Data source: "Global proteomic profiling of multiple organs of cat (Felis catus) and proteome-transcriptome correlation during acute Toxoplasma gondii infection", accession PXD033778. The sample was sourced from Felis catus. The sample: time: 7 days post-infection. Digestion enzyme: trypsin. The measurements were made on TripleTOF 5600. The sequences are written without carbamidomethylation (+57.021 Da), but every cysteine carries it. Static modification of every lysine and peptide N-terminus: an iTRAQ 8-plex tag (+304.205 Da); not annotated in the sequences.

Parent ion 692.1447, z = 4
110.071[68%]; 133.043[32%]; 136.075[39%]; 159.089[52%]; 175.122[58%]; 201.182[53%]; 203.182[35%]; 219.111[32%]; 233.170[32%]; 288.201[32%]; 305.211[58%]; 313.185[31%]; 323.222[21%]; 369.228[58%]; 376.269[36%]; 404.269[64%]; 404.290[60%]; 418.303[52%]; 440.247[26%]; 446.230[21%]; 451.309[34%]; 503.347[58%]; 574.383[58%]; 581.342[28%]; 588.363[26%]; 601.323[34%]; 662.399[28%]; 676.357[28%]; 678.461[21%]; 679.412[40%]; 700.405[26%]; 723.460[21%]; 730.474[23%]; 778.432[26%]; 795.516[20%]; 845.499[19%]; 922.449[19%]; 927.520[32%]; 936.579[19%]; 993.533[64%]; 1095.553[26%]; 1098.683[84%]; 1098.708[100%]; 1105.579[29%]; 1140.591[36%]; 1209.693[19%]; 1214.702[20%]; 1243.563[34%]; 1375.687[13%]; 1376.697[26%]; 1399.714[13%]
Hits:
  VVACTSAFLLWDPTKVPPR [fairly high]
Mods: only the fixed ones
Calculated monoisotopic mass: 2764.5560 Da
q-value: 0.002
Protein match: NAD(P)-binding domain-containing protein (BLVRB, A0ABI8AMX9)
Position in protein: 128-146
Observed mass: 2764.550 Da
Order taken from the database: V1-V2, C4-A7, W11-D12, P13-V16
Peaks accounted for: 1098.68 [y7] | 993.53 [b7] | 369.23 [y3] | 175.12 [y1] | 305.21 [whole tag] | 503.35 [b2] | 574.38 [b3] | 1140.59 [b8] | 133.04 [imm C(cam)] | 700.41 [y9++] | 730.47 [PTKV internal]